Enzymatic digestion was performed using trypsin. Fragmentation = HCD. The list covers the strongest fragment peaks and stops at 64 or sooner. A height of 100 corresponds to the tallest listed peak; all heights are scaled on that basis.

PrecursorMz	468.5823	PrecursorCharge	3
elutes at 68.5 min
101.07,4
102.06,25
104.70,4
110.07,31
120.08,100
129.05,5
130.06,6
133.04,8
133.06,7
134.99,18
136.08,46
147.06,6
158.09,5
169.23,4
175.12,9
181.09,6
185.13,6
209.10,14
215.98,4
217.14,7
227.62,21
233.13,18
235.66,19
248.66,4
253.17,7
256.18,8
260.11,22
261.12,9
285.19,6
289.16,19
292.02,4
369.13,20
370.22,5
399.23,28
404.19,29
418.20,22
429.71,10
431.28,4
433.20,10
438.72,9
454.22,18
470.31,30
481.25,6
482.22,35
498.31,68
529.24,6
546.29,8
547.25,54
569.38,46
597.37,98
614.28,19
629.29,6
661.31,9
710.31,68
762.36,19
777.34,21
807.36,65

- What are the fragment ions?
  * 102.06 = immonium E
* 136.08 = immonium Y
* 158.09 = y1-NH3
* 175.12 = y1
* 233.13 = int. PY-CO
* 253.17 = b2-NH3
* 261.12 = int. PY
* 289.16 = y2
* 399.23 = b3
* 404.19 = y6²⁺
* 418.20 = y3
* 470.31 = a4
* 498.31 = b4
* 529.24 = y4-H2O
* 547.25 = y4
* 569.38 = a5
* 597.37 = b5
* 710.31 = y5
* 807.36 = y6

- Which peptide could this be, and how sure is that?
  IREVVPYEENR 99%

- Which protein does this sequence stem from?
  Tyrosine-protein phosphatase non-receptor type 14 (PTPN14, Q15678), residues 939 to 949.